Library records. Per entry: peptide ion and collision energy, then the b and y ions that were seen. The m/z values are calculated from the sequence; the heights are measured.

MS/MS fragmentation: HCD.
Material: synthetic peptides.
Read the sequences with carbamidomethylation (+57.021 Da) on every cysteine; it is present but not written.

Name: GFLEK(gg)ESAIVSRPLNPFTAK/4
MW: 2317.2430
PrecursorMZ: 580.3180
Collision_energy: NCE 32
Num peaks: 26
147.113 130 y1
205.097 180 b2
218.150 100 y2
282.163 30 y5++
318.181 70 b3
319.198 80 y3
447.224 40 b4
522.303 40 y9++
563.319 140 y5
565.819 440 y10++
615.354 999 y11++
624.683 130 y16+++
667.697 70 y17+++
671.896 470 y12++
677.362 30 y6
689.362 40 b5
705.392 190 y18+++
707.414 260 y13++
750.930 290 y14++
815.452 310 y15++
818.404 30 b6
887.499 40 y8
905.436 40 b7
936.521 140 y16++
976.473 150 b8
1001.042 40 y17++

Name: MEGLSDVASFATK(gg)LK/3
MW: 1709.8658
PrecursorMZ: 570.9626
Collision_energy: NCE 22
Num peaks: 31
147.113 90 y1
260.197 140 y2
261.090 450 b2
302.195 30 y4++
318.112 50 b3
337.713 60 y5++
411.248 180 y6++
431.196 60 b4
454.764 290 y7++
490.282 140 y8++
502.335 170 y3
518.228 10 b5
539.816 40 y9++
597.330 20 y10++
603.382 609 y4
633.255 210 b6
640.846 160 y11++
674.420 709 y5
697.388 50 y12++
725.899 999 y13++
732.323 290 b7
782.887 10 b14++
790.420 440 y14++
803.360 200 b8
821.488 300 y6
890.392 140 b9
908.520 400 y7
979.557 150 y8
1037.461 50 b10
1078.625 10 y9
1108.498 20 b11

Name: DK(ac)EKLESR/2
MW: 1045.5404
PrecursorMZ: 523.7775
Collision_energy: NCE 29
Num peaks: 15
175.119 150 y1
262.151 939 y2
286.140 639 b2
316.690 20 y5++
381.211 50 y6++
391.194 320 y3
415.182 360 b3
466.264 849 y7++
504.278 519 y4
543.277 40 b4
632.373 609 y5
656.361 130 b5
761.415 999 y6
785.404 460 b6
872.436 30 b7

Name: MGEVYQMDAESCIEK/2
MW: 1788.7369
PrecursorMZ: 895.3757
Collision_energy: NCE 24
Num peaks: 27
147.113 80 y1
189.069 110 b2
276.155 140 y2
318.112 799 b3
389.239 50 y3
417.180 619 b4
549.270 110 y4
580.244 280 b5
605.758 20 y10++
636.302 290 y5
687.289 100 y11++
708.302 290 b6
736.823 70 y12++
765.345 180 y6
801.345 60 y13++
829.855 60 y14++
836.382 330 y7
839.343 210 b7
951.409 789 y8
954.370 110 b8
1025.407 60 b9
1082.449 999 y9
1154.449 110 b10
1210.508 759 y10
1241.481 20 b11
1373.571 919 y11
1472.640 90 y12

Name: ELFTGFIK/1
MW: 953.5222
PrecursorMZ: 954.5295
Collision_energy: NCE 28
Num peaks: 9
243.134 330 b2
260.197 320 y2
407.265 659 y3
464.287 909 y4
548.271 949 b5
565.334 839 y5
695.340 999 b6
712.403 699 y6
808.424 360 b7

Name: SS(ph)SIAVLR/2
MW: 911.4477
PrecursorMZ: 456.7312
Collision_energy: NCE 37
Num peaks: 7
175.119 220 y1
255.038 10 b2
288.203 120 y2
387.271 240 y3
458.309 999 y4
571.393 250 y5
658.425 90 y6

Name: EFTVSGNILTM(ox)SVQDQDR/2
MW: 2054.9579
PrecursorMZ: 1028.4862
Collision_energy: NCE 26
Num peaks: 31
175.119 110 y1
277.118 90 b2
290.146 120 y2
378.166 250 b3
418.204 180 y3
477.234 90 b4
533.231 360 y4
564.266 80 b5
621.288 20 b6
661.290 500 y5
735.331 120 b7
746.857 30 y13++
760.358 170 y6
790.373 160 y14++
839.907 180 y15++
847.390 539 y7
848.415 390 b8
890.431 180 y16++
961.499 130 b9
994.426 360 y8
1062.547 40 b10
1095.474 999 y9
1208.558 969 y10
1209.582 350 b11
1296.614 10 b12
1321.642 240 y11
1395.682 20 b13
1435.685 110 y12
1492.706 290 y13
1523.741 10 b14
1579.738 340 y14

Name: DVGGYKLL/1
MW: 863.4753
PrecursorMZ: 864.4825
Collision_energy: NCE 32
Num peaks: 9
215.103 150 b2
272.124 120 b3
329.146 719 b4
373.281 539 y3
492.209 559 b5
620.304 210 b6
650.387 130 y6
733.388 999 b7
749.456 90 y7

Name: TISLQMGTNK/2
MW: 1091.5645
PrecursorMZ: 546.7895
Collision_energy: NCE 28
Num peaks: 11
147.113 250 y1
215.139 240 b2
261.156 60 y2
302.171 60 b3
362.203 20 y3
419.225 80 y4
550.265 120 y5
678.324 130 y6
791.408 120 y7
832.423 40 b8
878.440 999 y8

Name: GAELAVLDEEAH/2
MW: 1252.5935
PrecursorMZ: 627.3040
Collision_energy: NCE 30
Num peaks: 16
129.066 519 b2
156.077 400 y1
227.114 230 y2
258.108 879 b3
356.156 110 y3
371.193 290 b4
442.230 430 b5
485.199 180 y4
541.298 220 b6
598.793 70 y11++
600.226 470 y5
713.310 929 y6
812.378 999 y7
883.416 999 y8
996.500 240 y9
1125.542 40 y10

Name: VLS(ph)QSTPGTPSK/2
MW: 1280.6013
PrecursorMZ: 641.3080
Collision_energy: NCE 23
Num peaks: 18
147.113 50 y1
213.160 210 b2
234.145 30 y2
331.198 450 y3
380.158 80 b3
432.245 30 y4
489.267 40 y5
508.217 40 b4
535.232 30 y10++
586.320 999 y6
591.774 220 y11++
595.249 40 b5
687.367 150 y7
696.296 70 b6
774.399 260 y8
902.458 90 y9
951.418 60 b9
1069.456 340 y10

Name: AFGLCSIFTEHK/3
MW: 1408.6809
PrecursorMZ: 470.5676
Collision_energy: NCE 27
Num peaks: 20
147.113 60 y1
219.113 260 b2
276.134 70 b3
284.172 160 y2
387.711 10 y6++
389.218 20 b4
413.214 60 y3
431.227 10 y7++
511.242 629 y8++
514.262 260 y4
549.249 10 b5
567.784 120 y9++
596.295 999 y10++
636.281 30 b6
661.330 709 y5
669.829 240 y11++
774.414 180 y6
861.446 410 y7
1021.477 300 y8
1191.583 10 y10